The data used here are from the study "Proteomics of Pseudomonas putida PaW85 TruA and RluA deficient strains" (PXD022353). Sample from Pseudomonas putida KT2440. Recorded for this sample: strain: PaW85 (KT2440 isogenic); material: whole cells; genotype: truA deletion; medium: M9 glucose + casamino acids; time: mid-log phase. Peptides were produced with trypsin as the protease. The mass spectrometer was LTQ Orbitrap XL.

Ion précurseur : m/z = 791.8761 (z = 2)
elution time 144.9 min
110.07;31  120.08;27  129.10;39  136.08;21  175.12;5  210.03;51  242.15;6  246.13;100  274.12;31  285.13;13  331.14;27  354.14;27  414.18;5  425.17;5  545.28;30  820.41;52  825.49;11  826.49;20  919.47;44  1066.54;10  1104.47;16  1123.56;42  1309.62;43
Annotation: y(1) (175.12), y(5) (545.28), y(7) (820.41), y(8) (919.47), y(9) (1066.54), y(10) (1123.56), y(12) (1309.62), b(2) (274.12), b(3) (331.14), a(2) (246.13), F immonium (120.08)
Peptide: C[Carbamidomethyl]LGEGFVFQGQANR
Confidence: 99%
Could also be: none found
PTMs: carbamidomethylation on C1 | Calculated mass: 1581.7358 Da | Precursor error: +1.2 ppm | Intensity explained: 63% | Backbone bonds with an ion: 8 of 13 | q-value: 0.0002 | From protein: Malto-oligosyltrehalose trehalohydrolase (treZ, Q88FN8) | Organism: Pseudomonas putida | Observed mass: 1581.738 Da | Order not shown by the fragments: C1-L2, F8-Q9, G10-N13